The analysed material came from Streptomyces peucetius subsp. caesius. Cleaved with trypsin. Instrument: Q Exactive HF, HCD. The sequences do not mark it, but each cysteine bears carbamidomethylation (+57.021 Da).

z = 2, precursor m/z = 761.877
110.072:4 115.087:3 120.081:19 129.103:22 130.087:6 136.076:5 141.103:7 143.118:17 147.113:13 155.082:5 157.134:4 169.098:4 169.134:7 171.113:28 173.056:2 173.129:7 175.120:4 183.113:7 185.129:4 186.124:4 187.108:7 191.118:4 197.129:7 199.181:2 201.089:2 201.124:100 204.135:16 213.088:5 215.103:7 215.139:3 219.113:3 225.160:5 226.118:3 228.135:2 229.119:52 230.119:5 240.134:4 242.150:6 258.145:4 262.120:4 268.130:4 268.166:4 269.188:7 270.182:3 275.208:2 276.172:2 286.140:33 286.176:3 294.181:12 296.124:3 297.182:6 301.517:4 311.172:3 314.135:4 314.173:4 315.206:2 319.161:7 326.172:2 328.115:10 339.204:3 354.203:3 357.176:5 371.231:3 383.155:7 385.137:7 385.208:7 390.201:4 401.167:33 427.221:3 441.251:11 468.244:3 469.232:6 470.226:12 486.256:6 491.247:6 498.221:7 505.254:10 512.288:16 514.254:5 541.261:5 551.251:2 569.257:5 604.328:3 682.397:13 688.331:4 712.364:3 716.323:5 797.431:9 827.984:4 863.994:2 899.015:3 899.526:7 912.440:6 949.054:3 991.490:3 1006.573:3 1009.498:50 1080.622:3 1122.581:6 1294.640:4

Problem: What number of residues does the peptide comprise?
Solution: Peptide length = 14 residues.

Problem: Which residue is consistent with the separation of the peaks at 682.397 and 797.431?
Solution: The separation is 115.034, consistent with aspartate (D) at residue mass 115.027.

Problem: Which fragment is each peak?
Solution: [(147.11, "y1"), (294.18, "y2"), (441.25, "y3"), (512.29, "y4"), (682.40, "y6"), (797.43, "y7"), (912.44, "y8"), (1009.50, "y9"), (505.25, "y9 2+"), (1122.58, "y10"), (1294.64, "y12"), (229.12, "b2"), (286.14, "b3"), (401.17, "b4"), (514.25, "b5"), (129.10, "y1-H2O"), (130.09, "y1-NH3"), (276.17, "y2-H2O"), (991.49, "y9-H2O"), (268.13, "b3-H2O"), (383.16, "b4-H2O"), (201.12, "a2"), (258.15, "a3"), (486.26, "a5"), (157.13, "int IA-CO"), (173.06, "int GD"), (185.13, "int IA"), (191.12, "int AF-CO"), (213.09, "int PD"), (219.11, "int AF"), (242.15, "int GIA"), (326.17, "int DLP"), (328.12, "int PDD"), (357.18, "int DGIA"), (385.14, "int PDDG"), (498.22, "int PDDGI"), (569.26, "int PDDGIA"), (120.08, "imm. F"), (230.12, "b2 iso1")]

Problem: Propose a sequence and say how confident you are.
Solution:
  DLGDLPDDGIAFFK - 0.99
Further peaks fit a co-eluting peptide: VAVDVAAPVRLDVSGLLLTADGK (3+), giving b2 171.11, y2 204.14, b3 270.18, y3 319.16, b4 385.21, y4 390.20, y5 491.25, y6 604.33